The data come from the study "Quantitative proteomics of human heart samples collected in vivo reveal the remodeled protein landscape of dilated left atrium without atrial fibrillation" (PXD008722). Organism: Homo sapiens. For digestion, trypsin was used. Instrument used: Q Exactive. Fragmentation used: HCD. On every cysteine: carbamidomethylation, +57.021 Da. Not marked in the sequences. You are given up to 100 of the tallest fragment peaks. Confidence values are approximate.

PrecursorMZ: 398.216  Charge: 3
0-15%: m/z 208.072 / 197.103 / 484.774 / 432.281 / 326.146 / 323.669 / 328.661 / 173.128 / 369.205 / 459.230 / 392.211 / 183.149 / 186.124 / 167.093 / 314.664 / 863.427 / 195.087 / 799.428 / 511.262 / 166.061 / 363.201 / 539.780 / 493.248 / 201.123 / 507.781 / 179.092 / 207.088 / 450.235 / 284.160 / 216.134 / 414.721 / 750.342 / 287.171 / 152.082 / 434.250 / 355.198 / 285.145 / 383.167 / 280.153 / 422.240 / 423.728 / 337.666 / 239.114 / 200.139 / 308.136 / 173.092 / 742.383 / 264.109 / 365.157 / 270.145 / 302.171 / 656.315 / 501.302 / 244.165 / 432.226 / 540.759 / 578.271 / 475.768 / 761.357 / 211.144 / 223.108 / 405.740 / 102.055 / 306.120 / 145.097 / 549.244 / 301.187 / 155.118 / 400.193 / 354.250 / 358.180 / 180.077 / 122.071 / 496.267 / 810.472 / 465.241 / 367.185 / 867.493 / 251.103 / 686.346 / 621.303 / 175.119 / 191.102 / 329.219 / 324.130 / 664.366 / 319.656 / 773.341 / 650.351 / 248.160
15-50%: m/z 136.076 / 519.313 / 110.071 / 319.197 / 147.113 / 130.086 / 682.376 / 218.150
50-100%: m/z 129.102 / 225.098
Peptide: SHTGKYSITAK 99%
PTMs: none; Formula: C52H85N15O17; Calculated mass: 1191.6248 Da; Share of listed intensity explained: 72%; Bonds covered: 10 of 10; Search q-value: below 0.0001; Observed mass: 1191.626 Da; Order taken from the database: none
Peak labels:
| m/z | ion |
|---|---|
| 110.071 | immonium H |
| 129.102 | y1-H2O+ |
| 130.086 | y1-NH3+ |
| 136.076 | immonium Y |
| 145.097 | internal TA-CO |
| 147.113 | y1+ |
| 173.092 | internal TA |
| 186.124 | internal GK |
| 197.103 | a2+ |
| 200.139 | y2-H2O+ |
| 201.123 | y2-NH3+ |
| 207.088 | b2-H2O+ |
| 218.150 | y2+ |
| 223.108 | internal YS-CO |
| 225.098 | b2+ |
| 239.114 | internal HT |
| 251.103 | internal YS |
| 287.171 | internal TGK |
| 301.187 | y3-H2O+ |
| 302.171 | y3-NH3+ |
| 308.136 | b3-H2O+ |
| 319.197 | y3+ |
| 326.146 | b3+ |
| 328.661 | b6-H2O++ |
| 337.666 | b6++ |
| 365.157 | b4-H2O+ |
| 369.205 | y10+++ |
| 383.167 | b4+ |
| 392.211 | p-H2O+++ |
| 405.740 | y7++ |
| 432.281 | y4+ |
| 434.250 | y8++ |
| 450.235 | internal TGKY |
| 475.768 | y9-H2O++ |
| 484.774 | y9++ |
| 493.248 | b5-H2O+ |
| 501.302 | y5-H2O+ |
| 511.262 | b5+ |
| 519.313 | y5+ |
| 656.315 | b6-H2O+ |
| 664.366 | y6-H2O+ |
| 682.376 | y6+ |
| 761.357 | b7+ |
| 810.472 | y7+ |
| 867.493 | y8+ |